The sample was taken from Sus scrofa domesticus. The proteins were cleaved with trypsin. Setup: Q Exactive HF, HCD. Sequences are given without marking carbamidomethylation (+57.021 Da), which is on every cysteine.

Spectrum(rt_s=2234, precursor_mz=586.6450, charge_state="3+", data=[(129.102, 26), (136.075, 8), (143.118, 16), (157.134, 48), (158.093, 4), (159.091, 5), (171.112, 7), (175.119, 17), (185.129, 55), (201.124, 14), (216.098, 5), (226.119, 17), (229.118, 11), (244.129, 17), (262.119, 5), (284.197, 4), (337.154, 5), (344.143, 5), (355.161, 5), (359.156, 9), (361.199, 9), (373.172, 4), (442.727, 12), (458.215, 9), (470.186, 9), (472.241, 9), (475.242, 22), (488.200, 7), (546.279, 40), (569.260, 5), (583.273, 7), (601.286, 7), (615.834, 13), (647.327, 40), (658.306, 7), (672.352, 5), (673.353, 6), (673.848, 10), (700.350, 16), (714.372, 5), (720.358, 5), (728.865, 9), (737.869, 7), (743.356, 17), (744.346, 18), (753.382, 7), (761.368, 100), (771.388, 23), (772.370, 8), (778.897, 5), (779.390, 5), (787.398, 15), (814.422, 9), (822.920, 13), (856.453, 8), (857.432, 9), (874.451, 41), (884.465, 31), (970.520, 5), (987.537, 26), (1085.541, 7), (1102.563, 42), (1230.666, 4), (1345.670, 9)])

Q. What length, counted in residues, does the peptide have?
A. 15 residues long.

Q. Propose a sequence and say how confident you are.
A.
1) IAVEDKDLINTANWR 99%

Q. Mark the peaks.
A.
| m/z | ion |
|---|---|
| 175.119 | y(1) |
| 361.199 | y(2) |
| 475.242 | y(3) |
| 546.279 | y(4) |
| 647.327 | y(5) |
| 761.368 | y(6) |
| 874.451 | y(7) |
| 987.537 | y(8) |
| 1102.563 | y(9) |
| 1230.666 | y(10) |
| 615.834 | y(10)++ |
| 673.353 | y(11)++ |
| 737.869 | y(12)++ |
| 787.398 | y(13)++ |
| 822.920 | y(14)++ |
| 185.129 | b(2) |
| 284.197 | b(3) |
| 771.388 | b(7) |
| 884.465 | b(8) |
| 158.093 | y(1)-NH3 |
| 458.215 | y(3)-NH3 |
| 743.356 | y(6)-H2O |
| 744.346 | y(6)-NH3 |
| 857.432 | y(7)-NH3 |
| 970.520 | y(8)-NH3 |
| 1085.541 | y(9)-NH3 |
| 728.865 | y(12)-H2O++ |
| 753.382 | b(7)-H2O |
| 157.134 | a(2) |
| 143.118 | internal AV-CO |
| 171.112 | internal AV |
| 201.124 | internal VE-CO |
| 216.098 | internal NT |
| 229.118 | internal VE |
| 244.129 | internal DK |
| 344.143 | internal VED |
| 355.161 | internal EDK-H2O |
| 359.156 | internal DKD |
| 373.172 | internal EDK |
| 472.241 | internal VEDK |
| 488.200 | internal EDKD |
| 159.091 | imm(W) |

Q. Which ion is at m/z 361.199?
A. Ion: y(2). m/z: 361.199. Corresponds to the last 2 residues (WR), charge 1+.

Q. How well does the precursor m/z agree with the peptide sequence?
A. m/z calculated: 586.6442. Resulting error: +1.3 ppm.

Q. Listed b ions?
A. b2, b3, b7 and b8.

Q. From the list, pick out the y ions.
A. y1, y2, y3, y4, y5, y6, y7, y8, y9, y10, y11, y12, y13 and y14.